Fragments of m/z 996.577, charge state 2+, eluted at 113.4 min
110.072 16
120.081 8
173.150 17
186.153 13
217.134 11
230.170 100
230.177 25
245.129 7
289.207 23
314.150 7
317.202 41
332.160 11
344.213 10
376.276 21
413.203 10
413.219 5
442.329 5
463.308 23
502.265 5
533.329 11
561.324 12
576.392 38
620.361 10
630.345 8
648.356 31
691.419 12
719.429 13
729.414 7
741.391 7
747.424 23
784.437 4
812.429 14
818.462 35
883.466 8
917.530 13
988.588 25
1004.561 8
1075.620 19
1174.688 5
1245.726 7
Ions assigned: 376.276 -> y1 +K[+229.1629] | 463.308 -> y2 +S | 576.392 -> y3 +L | 691.419 -> y4 +D | 988.588 -> y7 +PSL | 1075.620 -> y8 +S | 1174.688 -> y9 +V | 1245.726 -> y10 +A | 317.202 -> b1 +[+229.1629]-S | 561.324 -> b3 +PF | 648.356 -> b4 +S | 747.424 -> b5 +V | 818.462 -> b6 +A | 917.530 -> b7 +V | 1004.561 -> b8 +S | 630.345 -> b4-H2O | 729.414 -> b5-H2O | 289.207 -> a1 | 533.329 -> a3 | 620.361 -> a4 | 719.429 -> a5 | 217.134 -> internal PF-CO | 245.129 -> internal PF | 314.150 -> internal PFS-H2O | 332.160 -> internal PFS | 413.203 -> internal PSLD | 502.265 -> internal PFSVA | 120.081 -> imm F | 230.170 -> tag ion
Putative peptide: [+229.1629]-SPFSVAVSPSLDLSK[+229.1629] (secure)
PTMs: a TMT 6/10/11-plex tag on the N-terminus and a TMT 6/10/11-plex tag on K15
Elemental formula: C85[13C]8H152N18[15N]2O27
Calculated mass: 1991.1345 Da
Explained intensity: 81%
Cleavages seen: 11 of 14
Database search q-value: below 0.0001
From protein: Filamin-A (FLNA, P21333)
Order taken from the database: P2-F3, P9-L11

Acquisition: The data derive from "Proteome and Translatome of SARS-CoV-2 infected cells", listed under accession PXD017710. Species: Homo sapiens. The sample: run type: fraction series; material: cells; fraction: 7. The digesting enzyme was trypsin. Note that the data were acquired on Q Exactive HF with HCD fragmentation.